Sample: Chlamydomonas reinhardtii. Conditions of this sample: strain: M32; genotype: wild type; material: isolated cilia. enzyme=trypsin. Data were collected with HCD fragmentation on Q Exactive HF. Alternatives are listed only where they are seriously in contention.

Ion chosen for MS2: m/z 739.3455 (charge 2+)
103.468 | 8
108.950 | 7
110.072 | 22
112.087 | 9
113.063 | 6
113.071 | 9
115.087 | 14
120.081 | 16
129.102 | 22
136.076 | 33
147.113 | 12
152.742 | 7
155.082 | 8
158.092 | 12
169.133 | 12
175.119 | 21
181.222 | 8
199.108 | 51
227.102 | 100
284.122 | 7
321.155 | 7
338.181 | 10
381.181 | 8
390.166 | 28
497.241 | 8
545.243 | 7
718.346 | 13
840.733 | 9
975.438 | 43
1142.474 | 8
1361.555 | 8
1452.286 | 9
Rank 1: PEYLPC[Carbamidomethyl]PGPEYR (confident, 99%)
Modified residues: carbamidomethylation on C6 | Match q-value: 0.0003 | Measured neutral mass: 1476.676 Da | Stretches of unproven order: P1-E2, P5-C6, P7-E10
Explained peaks: 112.087 [imm. R-17] | 136.076 [imm. Y] | 155.082 [int PG] | 158.092 [y1-17] | 175.119 [y1] | 199.108 [a2] | 227.102 [b2] | 284.122 [int GPE] | 321.155 [y2-17] | 338.181 [y2] | 390.166 [b3] | 718.346 [y6] | 975.438 [y8]